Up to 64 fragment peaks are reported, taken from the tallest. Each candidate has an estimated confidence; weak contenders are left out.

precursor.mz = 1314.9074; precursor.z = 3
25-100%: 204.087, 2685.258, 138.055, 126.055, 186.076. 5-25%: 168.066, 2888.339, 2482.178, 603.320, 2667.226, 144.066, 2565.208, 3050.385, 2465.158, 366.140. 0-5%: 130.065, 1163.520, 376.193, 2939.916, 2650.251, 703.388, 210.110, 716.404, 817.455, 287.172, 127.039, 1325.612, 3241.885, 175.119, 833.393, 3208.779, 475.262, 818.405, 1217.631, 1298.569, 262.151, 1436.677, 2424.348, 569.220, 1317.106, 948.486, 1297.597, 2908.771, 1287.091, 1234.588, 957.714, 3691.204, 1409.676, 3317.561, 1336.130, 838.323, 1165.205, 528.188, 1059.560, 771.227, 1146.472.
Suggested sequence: C[Carbamidomethyl]SLTGKWTNDLGSN[Glycan:HexNAc4Hex4]MTIGAVNSR - high
PTMs: carbamidomethylation on C1 and an N-glycan of composition HexNAc4Hex4 on N14; Explained intensity: 77%; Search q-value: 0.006; From protein: Avidin (AVD, P02701); Taxon: Gallus gallus; Neutral mass: 3941.700 Da; Stretches of unproven order: C1-W7, T8-D10, L11-N14, G18-A19
Peak annotations:
138.055  oxonium HexNAc fragment
144.066  oxonium HexNAc fragment
168.066  oxonium HexNAc-2H2O
175.119  y1
186.076  oxonium HexNAc-H2O
204.087  oxonium HexNAc
262.151  y2
287.172  int. TGK
366.140  oxonium HexHexNAc
376.193  y3
475.262  y4
528.188  oxonium Hex2HexNAc
603.320  y6
716.404  y7
817.455  y8
833.393  b7
948.486  y9
1163.520  b10
2482.178  Y0
2685.258  Y1
2888.339  Y2
3050.385  Y3

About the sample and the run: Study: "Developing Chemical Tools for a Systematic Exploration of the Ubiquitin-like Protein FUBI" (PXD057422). The sample was prepared from Homo sapiens. Experimental condition: strain: HEK293T; material: cell lysate pulldown; extract: neutravidin affinity pulldown. Digested with trypsin. Instrument = Orbitrap Exploris 480. Fragment peaks have been charge-reduced to 1+ wherever their charge could be determined.